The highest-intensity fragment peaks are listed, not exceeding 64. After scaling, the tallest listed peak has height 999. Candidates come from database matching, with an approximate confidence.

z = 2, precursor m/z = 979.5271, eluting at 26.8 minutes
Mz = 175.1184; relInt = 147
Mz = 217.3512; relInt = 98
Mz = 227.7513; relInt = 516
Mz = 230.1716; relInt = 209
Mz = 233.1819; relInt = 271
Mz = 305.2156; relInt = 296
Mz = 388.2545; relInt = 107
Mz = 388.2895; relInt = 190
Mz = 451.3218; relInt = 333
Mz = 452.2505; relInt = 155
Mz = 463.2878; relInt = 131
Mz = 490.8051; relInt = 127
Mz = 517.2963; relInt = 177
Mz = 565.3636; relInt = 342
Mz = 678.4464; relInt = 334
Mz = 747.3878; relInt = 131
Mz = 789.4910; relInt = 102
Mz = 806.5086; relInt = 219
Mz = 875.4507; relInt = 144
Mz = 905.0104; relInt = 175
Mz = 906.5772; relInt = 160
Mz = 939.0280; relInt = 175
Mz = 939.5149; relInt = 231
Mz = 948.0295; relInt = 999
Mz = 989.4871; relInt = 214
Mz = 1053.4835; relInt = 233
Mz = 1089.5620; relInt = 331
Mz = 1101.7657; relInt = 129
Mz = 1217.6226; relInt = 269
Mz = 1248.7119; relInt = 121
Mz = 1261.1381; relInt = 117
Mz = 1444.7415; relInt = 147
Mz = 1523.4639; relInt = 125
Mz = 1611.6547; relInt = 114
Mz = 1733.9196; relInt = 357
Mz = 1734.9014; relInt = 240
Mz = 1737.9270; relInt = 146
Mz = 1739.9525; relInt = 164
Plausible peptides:
#1 (+304.21)-M(+15.99)EETQNVQLNK(+304.21): firm, 99%
PTMs: a TMTpro tag on the N-terminus, oxidation on M1 and a TMTpro tag on K11; Molecular formula: C70[13C]14H142N18[15N]4O28S; Calculated monoisotopic mass: 1957.0436 Da; Matched intensity: 31%; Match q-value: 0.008; Neutral mass: 1957.040 Da; Stretches of unproven order: T4-N6
Peaks accounted for: 451.3218 is y1, 565.3636 is y2, 678.4464 is y3, 806.5086 is y4, 1248.7119 is y8, 452.2505 is b1, 1053.4835 is b6, 789.4910 is y4-NH3, 517.2963 is b2-CH4SO, 747.3878 is b4-CH4SO, 989.4871 is b6-CH4SO, 305.2156 is whole tag

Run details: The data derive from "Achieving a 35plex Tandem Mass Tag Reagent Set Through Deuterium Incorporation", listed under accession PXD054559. Species of origin: Homo sapiens. Sample details: material: cells. Cleaved with trypsin. Fragmentation by HCD.